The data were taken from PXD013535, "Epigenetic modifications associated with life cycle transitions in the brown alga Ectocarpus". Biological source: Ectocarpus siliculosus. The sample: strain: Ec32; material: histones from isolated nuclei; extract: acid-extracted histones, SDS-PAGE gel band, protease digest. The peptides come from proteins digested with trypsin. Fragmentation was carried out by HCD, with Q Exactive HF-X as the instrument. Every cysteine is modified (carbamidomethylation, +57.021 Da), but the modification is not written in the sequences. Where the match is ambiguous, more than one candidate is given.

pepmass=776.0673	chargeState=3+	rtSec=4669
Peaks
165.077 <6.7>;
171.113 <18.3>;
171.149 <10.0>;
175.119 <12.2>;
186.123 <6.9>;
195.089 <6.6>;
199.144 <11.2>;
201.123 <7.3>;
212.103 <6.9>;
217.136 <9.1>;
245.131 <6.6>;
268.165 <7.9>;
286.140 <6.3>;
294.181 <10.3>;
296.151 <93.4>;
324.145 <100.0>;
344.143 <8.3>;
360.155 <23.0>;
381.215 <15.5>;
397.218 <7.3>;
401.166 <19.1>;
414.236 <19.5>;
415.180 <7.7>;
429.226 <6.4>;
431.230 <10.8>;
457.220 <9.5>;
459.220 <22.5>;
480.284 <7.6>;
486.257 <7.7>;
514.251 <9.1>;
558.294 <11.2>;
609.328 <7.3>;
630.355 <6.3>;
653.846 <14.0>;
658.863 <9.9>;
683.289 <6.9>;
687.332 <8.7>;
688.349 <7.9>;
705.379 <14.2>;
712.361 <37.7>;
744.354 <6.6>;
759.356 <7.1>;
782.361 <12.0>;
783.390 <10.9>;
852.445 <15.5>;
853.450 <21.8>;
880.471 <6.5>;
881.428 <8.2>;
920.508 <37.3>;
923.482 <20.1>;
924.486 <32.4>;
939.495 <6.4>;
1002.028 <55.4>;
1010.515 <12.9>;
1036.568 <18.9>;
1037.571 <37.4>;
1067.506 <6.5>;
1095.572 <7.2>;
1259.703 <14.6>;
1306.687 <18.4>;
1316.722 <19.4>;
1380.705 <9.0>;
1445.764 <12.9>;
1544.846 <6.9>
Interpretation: HWPFDVVEGPGGKPTIEVSFK
Reliability: very strong
Mods: none; Calculated monoisotopic mass: 2325.1794 Da; Mass error: +0.3 ppm; Bonds covered: 11 of 20; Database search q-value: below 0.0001; Protein match: Molecular chaperones HSP70/HSC70, HSP70 superfamily (HSP, D7FZN2); Residues: 91-111; Taxon: Ectocarpus siliculosus; Stretches of unproven order: H1-W2, P3-D5, P10-K13, P14-I16, F20-K21
Fragment assignments: 171.15 is internal VV-CO; 186.12 is internal GK; 199.14 is internal VV; 212.10 is internal GPG; 217.14 is internal PF-CO; 245.13 is internal PF; 294.18 is y2; 296.15 is a2; 324.15 is b2; 360.16 is internal PFD; 381.22 is y3; 459.22 is internal PFDV; 480.28 is y4; 558.29 is internal PFDVV; 609.33 is y5; 630.36 is y12++; 658.86 is y13++; 683.29 is b5; 687.33 is internal PFDVVE; 705.38 is y6-NH3; 782.36 is b6; 881.43 is b7; 920.51 is y8; 1002.03 is y19++; 1067.51 is b9; 1259.70 is y12; 1316.72 is y13; 1445.76 is y14; 1544.85 is y15
Probably mixed in: AVDDILAFSAGETIK [z=2] - 171.11 is b2; 286.14 is b3; 401.17 is b4; 514.25 is b5; 852.45 is y8; 923.48 is y9; 1036.57 is y10